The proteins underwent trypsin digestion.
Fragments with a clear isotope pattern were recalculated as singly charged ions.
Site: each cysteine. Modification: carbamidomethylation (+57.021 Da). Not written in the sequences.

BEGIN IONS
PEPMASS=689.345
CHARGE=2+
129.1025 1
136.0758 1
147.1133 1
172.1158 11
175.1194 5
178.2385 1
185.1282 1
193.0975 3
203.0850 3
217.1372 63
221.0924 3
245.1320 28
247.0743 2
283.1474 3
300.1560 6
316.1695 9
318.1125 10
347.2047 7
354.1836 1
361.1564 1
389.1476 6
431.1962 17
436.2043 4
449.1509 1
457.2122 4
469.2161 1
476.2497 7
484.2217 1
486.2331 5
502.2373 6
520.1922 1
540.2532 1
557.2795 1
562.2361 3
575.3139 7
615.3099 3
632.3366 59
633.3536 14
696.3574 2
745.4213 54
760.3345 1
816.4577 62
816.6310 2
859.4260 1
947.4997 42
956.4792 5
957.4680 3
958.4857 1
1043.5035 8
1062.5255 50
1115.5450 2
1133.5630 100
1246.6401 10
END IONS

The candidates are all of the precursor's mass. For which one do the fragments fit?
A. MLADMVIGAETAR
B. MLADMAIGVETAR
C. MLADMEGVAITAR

The peptide is MLADMAIGVETAR (B). Count of matched b and y ions: 12 for A, 15 for B and 11 for C.

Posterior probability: 99%
Labelled peaks:
m/z 175.1194: y1
m/z 185.1282: internal LA
m/z 203.0850: internal MA
m/z 217.1372: a2
m/z 245.1320: b2
m/z 247.0743: internal DM
m/z 300.1560: internal LAD
m/z 316.1695: b3
m/z 318.1125: internal ADM
m/z 347.2047: y3
m/z 389.1476: internal ADMA
m/z 431.1962: b4
m/z 476.2497: y4
m/z 562.2361: b5
m/z 575.3139: y5
m/z 615.3099: y6-NH3
m/z 632.3366: y6
m/z 745.4213: y7
m/z 816.4577: y8
m/z 947.4997: y9
m/z 1062.5255: y10
m/z 1115.5450: y11-H2O
m/z 1133.5630: y11
m/z 1246.6401: y12